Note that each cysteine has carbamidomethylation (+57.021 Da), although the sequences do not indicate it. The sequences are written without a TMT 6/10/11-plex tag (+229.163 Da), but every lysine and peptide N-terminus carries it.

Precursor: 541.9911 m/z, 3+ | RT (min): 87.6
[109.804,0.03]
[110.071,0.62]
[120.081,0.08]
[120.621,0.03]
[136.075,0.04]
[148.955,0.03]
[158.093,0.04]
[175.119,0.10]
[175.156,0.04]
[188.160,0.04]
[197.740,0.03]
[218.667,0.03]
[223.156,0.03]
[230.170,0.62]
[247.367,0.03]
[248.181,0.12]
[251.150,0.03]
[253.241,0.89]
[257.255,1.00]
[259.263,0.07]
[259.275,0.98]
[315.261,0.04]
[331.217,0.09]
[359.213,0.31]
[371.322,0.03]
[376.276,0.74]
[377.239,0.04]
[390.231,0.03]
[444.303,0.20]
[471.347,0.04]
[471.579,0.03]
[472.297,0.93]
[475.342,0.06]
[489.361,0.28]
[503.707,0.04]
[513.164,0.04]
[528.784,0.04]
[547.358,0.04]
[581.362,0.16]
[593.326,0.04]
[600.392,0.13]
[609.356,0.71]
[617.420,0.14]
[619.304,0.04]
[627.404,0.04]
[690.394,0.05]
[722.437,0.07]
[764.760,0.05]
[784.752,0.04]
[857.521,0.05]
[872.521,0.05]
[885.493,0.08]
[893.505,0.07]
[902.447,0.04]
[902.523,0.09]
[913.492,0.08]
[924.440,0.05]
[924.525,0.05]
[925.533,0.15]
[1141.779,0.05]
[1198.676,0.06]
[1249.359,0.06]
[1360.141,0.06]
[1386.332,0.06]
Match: ELHLGNNQLK [0.99]
Elemental formula: C66[13C]8H124N18[15N]2O20; Error: +0.3 ppm; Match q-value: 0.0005; From protein: Disease resistance R13L4/SHOC-2-like LRR domain-containing protein (MGAL_10B024349, A0A8B6CF87); Organism: Mytilus galloprovincialis; Neutral mass: 1622.951 Da; Residues whose order the peaks leave open: none
Annotation:
110.071,imm(H)
223.156,LH-CO internal
230.170,cleaved tag
251.150,LH internal
331.217,a1
359.213,b1
376.276,y1
390.231,b5(2+)
444.303,a2
471.347,y2-H2O
472.297,b2
489.361,y2
581.362,a3
600.392,y3-NH3
609.356,b3
617.420,y3
722.437,b4
885.493,y6-NH3
893.505,b6
902.523,y6

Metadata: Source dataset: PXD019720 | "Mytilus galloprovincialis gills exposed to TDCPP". This sample is of Mytilus galloprovincialis origin. Mediterranean mussels were exposed for 7 and 28 days to seawater (control), an acetone solvent control, or 10 µg/L of the flame retardant TDCPP, and their gill proteomes were compared. Gill protein pools from the six treatments were labelled with TMT 6-plex, with one pool per treatment in each of three multiplexed experiments. Each experiment was split into eight high-pH reversed-phase fractions. Sample conditions: run type: fraction series; material: gills; mixed conditions: control, solvent control (acetone) and TDCPP 10 µg/L at 7 and 28 days; extract: high pH reversed-phase peptide fraction; fraction: fraction 5. The sample was digested using trypsin. Instrument | LTQ Orbitrap Elite.